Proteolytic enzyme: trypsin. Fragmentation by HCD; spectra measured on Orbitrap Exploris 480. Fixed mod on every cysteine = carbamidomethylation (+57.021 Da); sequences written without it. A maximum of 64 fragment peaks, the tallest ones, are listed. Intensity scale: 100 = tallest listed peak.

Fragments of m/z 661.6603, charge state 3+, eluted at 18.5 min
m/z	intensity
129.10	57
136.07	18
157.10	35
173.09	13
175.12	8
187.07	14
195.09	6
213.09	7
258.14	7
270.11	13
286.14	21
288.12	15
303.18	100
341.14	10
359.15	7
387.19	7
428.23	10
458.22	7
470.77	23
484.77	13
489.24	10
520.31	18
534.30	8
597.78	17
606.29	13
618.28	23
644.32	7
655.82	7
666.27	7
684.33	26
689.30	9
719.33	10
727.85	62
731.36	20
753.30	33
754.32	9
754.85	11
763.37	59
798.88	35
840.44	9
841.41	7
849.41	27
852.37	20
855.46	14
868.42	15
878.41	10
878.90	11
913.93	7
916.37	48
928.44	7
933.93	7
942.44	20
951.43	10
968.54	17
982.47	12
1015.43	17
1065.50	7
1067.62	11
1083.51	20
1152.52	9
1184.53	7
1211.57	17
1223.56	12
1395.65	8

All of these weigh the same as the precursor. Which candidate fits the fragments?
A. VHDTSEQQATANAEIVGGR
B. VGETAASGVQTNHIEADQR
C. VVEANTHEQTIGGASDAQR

B, peptide VGETAASGVQTNHIEADQR.

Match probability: 0.90
Peak annotations: {"129.10": "a2", "157.10": "b2", "173.09": "TA internal", "175.12": "y1", "187.07": "GE internal", "258.14": "a3", "270.11": "GET-H2O internal", "286.14": "b3", "288.12": "GET internal", "303.18": "y2", "359.15": "GETA internal", "387.19": "b4", "458.22": "b5", "489.24": "y4", "597.78": "y10-NH3^2", "606.29": "y10^2", "618.28": "y5", "655.82": "y11^2", "684.33": "y12^2", "719.33": "y13-NH3^2", "727.85": "y13^2", "731.36": "y6", "754.85": "y14-NH3^2", "763.37": "y14^2", "798.88": "y15^2", "849.41": "y16^2", "868.42": "y7", "913.93": "y17^2", "933.93": "y18-NH3^2", "942.44": "y18^2", "982.47": "y8", "1065.50": "y9-H2O", "1083.51": "y9", "1211.57": "y10"}